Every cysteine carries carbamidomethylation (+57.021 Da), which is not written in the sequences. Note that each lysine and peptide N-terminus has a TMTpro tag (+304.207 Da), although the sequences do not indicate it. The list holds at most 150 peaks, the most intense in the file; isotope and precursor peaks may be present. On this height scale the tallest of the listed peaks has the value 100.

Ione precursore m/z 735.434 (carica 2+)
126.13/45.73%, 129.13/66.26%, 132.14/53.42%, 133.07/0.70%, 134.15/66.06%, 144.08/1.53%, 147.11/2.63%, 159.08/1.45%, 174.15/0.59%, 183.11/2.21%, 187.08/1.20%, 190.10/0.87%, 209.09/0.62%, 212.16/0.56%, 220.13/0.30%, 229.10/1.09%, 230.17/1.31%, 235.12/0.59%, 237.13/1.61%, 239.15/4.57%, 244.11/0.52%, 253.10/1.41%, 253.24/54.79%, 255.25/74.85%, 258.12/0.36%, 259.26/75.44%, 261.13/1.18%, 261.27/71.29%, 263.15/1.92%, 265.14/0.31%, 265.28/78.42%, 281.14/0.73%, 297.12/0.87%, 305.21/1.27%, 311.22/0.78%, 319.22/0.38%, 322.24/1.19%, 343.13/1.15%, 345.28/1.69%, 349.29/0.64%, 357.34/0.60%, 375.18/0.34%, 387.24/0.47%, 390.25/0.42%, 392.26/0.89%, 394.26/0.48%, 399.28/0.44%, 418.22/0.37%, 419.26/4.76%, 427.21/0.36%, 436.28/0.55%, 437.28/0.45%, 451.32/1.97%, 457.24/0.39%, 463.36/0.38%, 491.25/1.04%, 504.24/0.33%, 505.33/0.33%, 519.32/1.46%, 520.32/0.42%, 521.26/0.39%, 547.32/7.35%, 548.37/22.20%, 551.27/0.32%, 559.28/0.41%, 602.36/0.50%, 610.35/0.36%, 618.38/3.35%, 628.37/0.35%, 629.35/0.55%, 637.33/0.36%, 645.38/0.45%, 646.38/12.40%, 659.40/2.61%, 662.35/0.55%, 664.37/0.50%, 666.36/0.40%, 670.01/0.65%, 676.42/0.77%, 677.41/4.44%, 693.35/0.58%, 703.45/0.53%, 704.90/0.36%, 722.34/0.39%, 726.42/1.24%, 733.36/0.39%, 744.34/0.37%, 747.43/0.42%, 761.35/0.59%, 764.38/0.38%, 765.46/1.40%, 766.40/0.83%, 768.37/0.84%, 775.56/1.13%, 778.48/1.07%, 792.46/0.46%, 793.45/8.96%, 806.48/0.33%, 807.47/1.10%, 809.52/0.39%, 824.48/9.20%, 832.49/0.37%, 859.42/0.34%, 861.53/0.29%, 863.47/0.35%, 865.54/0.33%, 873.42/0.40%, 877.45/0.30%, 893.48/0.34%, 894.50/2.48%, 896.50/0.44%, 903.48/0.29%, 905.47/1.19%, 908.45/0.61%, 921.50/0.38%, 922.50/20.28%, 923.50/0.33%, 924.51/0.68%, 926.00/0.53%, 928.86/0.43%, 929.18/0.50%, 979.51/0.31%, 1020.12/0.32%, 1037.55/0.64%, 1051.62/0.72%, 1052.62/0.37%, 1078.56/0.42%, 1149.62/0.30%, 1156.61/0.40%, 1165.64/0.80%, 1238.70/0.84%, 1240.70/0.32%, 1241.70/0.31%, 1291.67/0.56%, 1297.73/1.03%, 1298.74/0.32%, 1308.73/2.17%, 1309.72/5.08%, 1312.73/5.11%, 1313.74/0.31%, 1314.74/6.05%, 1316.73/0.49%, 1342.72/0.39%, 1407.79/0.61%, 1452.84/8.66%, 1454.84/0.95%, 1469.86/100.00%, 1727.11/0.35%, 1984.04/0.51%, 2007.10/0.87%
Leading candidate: NQVFEPK
Reliability: 99%
Formula: C55[13C]14H110N12[15N]4O18 | Monoisotopic mass: 1468.8535 Da | Cleavages seen: 6 of 6 | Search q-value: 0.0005 | Neutral mass: 1468.853 Da | Residues whose order the peaks leave open: none
Assignments: p = 1469.86; reporter ion = 129.13; reporter ion = 134.15; reporter ion = 132.14; reporter ion = 126.13; y2 = 548.37; b5 = 922.50; b3 = 646.38; y4 = 824.48; b4 = 793.45; b2 = 547.32; b1 = 419.26; y3 = 677.41; a3 = 618.38; y3-18 = 659.40; a5 = 894.50; y1 = 451.32; a2 = 519.32; a4 = 765.46; whole tag = 305.21; p-18^2 = 726.42; b5-17 = 905.47; b3-17 = 629.35; a2+i = 520.32; b3-18 = 628.37; b5+i = 923.50; y4-18 = 806.48

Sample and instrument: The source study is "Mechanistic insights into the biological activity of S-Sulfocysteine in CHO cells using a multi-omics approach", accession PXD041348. Species of origin: Cricetulus griseus. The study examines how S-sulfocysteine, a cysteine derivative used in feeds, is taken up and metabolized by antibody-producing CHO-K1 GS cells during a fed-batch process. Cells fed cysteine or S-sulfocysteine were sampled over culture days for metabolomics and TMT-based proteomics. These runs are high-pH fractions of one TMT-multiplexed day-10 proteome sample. Experimental condition: run type: fraction series; strain: CHO-K1 GS; material: cells; extract: tryptic peptides, high pH reversed-phase fraction; fraction: fraction 3. Digestion: trypsin. Data were collected on timsTOF Pro.